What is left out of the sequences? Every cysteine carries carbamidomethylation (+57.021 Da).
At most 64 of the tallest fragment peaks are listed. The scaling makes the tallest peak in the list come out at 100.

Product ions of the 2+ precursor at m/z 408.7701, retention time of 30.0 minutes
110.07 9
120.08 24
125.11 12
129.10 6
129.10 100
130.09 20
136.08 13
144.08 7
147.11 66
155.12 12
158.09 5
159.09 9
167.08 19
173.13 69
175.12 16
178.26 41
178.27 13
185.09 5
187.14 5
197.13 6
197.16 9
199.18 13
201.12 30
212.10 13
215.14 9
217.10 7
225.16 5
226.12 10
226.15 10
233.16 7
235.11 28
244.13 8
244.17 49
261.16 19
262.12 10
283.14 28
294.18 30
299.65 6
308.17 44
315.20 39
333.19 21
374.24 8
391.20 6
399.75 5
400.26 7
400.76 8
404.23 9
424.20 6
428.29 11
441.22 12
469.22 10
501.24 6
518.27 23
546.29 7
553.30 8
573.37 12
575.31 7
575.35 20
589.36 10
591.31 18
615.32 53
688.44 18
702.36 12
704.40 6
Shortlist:
- KLFLAPK (prob. 0.99)
Modified residues: none
Elemental formula: C41H69N9O8
Theoretical neutral mass: 815.5269 Da
Mass error: -1.5 ppm
Bond coverage: 6 of 6
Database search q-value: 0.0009
Source protein: AP-3 complex subunit beta (AP3B2, A0A2I3LMT2)
Protein positions: 643-649
Fragment ions: 129.10 = y1-H2O, 147.11 = y1, 244.17 = y2, 315.20 = y3, 120.08 = imm. F, 575.35 = y5, 130.09 = y1-NH3, 688.44 = y6, 573.37 = b5, 428.29 = y4, 226.15 = y2-H2O, 374.24 = int(LFL), 400.26 = p-NH3(2+), 225.16 = b2-NH3

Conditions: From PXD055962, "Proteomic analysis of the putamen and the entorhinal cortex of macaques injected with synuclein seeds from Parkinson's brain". Recorded for this sample: organism: Papio (baboon). Proteolysis: trypsin. Instrument = Orbitrap Fusion Lumos; fragmentation = HCD.